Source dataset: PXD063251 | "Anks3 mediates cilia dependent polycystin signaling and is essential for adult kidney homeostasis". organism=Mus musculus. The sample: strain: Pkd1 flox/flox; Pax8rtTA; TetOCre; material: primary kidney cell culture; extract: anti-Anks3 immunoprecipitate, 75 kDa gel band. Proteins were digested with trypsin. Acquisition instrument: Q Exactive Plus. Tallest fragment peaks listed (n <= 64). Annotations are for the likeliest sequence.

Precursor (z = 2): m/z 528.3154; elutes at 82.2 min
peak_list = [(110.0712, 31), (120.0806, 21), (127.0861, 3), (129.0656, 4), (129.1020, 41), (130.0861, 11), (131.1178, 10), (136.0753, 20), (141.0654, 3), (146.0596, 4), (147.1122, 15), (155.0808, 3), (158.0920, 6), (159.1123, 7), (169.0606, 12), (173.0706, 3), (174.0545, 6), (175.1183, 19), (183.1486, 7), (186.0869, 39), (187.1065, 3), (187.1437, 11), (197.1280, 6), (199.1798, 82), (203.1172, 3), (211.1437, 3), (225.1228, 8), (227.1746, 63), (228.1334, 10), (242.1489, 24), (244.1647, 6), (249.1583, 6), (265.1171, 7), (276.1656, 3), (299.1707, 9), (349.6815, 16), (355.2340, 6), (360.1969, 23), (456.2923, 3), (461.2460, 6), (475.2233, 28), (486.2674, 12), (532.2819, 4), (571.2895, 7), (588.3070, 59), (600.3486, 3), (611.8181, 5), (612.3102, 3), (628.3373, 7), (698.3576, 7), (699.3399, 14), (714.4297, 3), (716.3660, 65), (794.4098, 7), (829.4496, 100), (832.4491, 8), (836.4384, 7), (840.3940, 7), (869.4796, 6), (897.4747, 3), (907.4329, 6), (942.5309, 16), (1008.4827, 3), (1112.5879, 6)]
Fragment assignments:
y_1 +R 175.1183
y_3 +NA 360.1969
y_4 +D 475.2233
y_5 +I 588.3070
y_6 +Q 716.3660
y_7 +L 829.4496
y_8 +L 942.5309
b_2 +IL 227.1746
y_1-17 158.0920
y_6-18 698.3576
y_6-17 699.3399
y_6-18^2+ 349.6815
a_2 199.1798
internal NA 186.0869
internal LQ 242.1489
internal LLQ 355.2340
Likeliest peptide: ILLQIDNAR
Reliability: 0.85
Competing matches: IILQIDNAR, probability 0.10
Leucine and isoleucine cannot be told apart here.
Modifications: none | Formula: C46H82N14O14 | Error: +2.6 ppm | Intensity explained: 60% | Precursor neutral mass: 1054.616 Da